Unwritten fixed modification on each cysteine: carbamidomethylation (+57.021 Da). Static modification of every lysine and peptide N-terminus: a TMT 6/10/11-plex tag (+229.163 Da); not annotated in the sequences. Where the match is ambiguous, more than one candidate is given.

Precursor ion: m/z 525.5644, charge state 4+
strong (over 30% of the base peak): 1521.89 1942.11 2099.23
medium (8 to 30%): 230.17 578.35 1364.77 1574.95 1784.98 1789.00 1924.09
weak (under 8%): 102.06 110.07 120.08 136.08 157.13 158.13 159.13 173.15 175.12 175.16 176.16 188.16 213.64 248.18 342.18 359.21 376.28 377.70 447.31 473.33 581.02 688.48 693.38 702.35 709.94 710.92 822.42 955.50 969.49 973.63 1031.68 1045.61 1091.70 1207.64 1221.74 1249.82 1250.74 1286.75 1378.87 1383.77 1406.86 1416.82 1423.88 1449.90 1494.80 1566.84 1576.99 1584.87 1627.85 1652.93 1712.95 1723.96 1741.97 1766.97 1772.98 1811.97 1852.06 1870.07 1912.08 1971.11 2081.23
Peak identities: y1 +K 376.28; y2 +A 447.31; y3 +M 578.35; y4 +D 693.38; y5 +E 822.42; y6 +F 969.49; y8 +GK 1383.77; y9+++ +K 581.02; b1 +E 359.21; b6 1406.86; b7 +D 1521.89; b8 +M 1652.93; b9 +A 1723.96; a2 688.48; a6 1378.87; parent 2099.23; imm. E 102.06; imm. F 120.08; cleaved tag 230.17
Peptide: EKGKFEDMAK
Reliability: 0.99
Other possibilities: none close
Formula: C83[13C]16H163N17[15N]4O25S
Calculated mass: 2098.2268 Da
Precursor error: +0.8 ppm
Intensity explained: 39%
Backbone bonds with an ion: 8 of 9
Precursor neutral mass: 2098.228 Da
Order not fixed by the main ion series: G3-K4

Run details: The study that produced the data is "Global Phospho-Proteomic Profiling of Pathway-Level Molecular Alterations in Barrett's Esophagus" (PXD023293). Derived from Homo sapiens. Sample details: material: esophageal biopsy; multiplexed: Barrett's esophagus, paired adjacent normal and non-Barrett's control biopsies. The sample was digested using trypsin. Spectrometer: Q Exactive HF-X. Fragment m/z values are singly charged equivalents where a charge could be assigned, and as recorded otherwise.